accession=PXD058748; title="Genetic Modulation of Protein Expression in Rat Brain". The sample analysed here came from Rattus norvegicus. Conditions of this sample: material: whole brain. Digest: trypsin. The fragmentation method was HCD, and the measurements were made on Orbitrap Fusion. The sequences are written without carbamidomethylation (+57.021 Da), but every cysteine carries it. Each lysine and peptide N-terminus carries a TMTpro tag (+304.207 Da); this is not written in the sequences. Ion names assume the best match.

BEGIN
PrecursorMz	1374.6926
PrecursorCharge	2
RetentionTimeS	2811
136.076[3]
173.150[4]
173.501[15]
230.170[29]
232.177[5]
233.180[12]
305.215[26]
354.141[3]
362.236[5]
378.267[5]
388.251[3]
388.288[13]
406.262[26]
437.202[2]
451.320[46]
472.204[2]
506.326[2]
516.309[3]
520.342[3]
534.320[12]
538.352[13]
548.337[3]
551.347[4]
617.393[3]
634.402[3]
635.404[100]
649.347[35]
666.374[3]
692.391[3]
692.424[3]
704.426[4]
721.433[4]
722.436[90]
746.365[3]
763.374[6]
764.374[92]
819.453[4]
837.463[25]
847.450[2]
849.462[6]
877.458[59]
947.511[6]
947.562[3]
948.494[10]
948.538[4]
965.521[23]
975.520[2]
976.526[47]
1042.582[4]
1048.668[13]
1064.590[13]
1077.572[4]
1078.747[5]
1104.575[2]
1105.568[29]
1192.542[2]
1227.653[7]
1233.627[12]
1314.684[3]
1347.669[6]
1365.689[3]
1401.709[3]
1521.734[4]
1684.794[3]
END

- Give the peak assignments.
  451.320: y1 | 538.352: y2 | 635.404: y3 | 722.436: y4 | 837.463: y5 | 965.521: y6 | 1064.590: y7 | 1227.653: y8 | 1314.684: y9 | 1401.709: y10 | 406.262: b1 | 534.320: b2 | 649.347: b3 | 764.374: b4 | 877.458: b5 | 976.526: b6 | 1105.568: b7 | 1233.627: b8 | 1347.669: b9 | 1521.734: b11 | 1684.794: b12 | 520.342: y2-H2O | 617.393: y3-H2O | 704.426: y4-H2O | 819.453: y5-H2O | 947.511: y6-H2O | 948.494: y6-NH3 | 516.309: b2-H2O | 746.365: b4-H2O | 378.267: a1 | 506.326: a2 | 849.462: a5 | 948.538: a6 | 1077.572: a7 | 1365.689: p-H2O(2+) | 437.202: int(SSYV) | 472.204: int(QDDL) | 136.076: imm. Y | 305.215: intact tag

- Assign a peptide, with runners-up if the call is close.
  TQDDLVEQNSSYVQDSPSK [firm, 99%]